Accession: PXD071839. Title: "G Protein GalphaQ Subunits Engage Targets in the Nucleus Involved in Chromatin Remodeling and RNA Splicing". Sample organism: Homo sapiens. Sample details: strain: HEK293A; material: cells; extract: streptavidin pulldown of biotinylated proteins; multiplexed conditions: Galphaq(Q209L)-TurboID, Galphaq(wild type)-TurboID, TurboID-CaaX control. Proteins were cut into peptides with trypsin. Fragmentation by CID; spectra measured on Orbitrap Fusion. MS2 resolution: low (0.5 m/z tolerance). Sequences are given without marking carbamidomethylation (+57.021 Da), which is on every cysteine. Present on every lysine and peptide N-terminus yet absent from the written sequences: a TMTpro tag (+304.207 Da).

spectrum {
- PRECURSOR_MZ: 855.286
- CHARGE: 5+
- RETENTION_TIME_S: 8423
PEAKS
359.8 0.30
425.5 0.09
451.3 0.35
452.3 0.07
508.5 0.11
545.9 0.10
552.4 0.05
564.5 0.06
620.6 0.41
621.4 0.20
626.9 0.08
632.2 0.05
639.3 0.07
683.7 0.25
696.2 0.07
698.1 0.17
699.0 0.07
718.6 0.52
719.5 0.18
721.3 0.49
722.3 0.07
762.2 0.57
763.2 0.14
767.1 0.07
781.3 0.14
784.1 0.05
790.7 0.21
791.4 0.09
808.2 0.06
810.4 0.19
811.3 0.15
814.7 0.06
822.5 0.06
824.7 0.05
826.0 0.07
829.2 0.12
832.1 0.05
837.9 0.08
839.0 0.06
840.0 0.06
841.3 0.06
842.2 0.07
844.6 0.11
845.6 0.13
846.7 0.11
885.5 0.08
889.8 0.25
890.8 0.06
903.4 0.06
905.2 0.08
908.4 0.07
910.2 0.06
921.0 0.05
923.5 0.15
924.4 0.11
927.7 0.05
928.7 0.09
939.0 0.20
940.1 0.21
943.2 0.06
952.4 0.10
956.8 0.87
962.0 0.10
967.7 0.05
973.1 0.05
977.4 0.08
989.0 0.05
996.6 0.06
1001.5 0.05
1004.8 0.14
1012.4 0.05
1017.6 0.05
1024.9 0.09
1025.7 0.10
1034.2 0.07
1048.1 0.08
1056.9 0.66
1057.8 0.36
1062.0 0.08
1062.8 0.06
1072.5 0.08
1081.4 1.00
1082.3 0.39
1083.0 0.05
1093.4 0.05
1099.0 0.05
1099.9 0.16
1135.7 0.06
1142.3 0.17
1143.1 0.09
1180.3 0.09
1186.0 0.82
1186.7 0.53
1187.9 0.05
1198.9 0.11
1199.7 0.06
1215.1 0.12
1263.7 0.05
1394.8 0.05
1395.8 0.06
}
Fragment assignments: y4++ (359.8); y5++ (425.5); y1 (451.3); y1 isotope (452.3); y7++ or b9++ (545.9); y2 (564.5); y4 (718.6); y4 isotope (719.5); b10++ (762.2); b11++ (790.7); b6 (791.4); b13++ (889.8); b14++ (939.0); b8 or y6 (977.4); b17++ (1024.9); y18++ (1056.9); b18++ (1081.4); y8-H2O (1186.7); y22++ (1198.9); b21++ (1215.1)
Best candidate: GSLGATGEIKGPTVGGGLPGIGVQGLEGNLQMPGIK
Confidence: confident
Modifications: only the fixed ones
Backbone bonds with an ion: 12 of 35
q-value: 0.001
Organism: Homo sapiens
Measured neutral mass: 4271.394 Da
Order not fixed by the main ion series: G1-T6, G7-K10, P12-T13, P19-I21, G22-Q31, P33-G34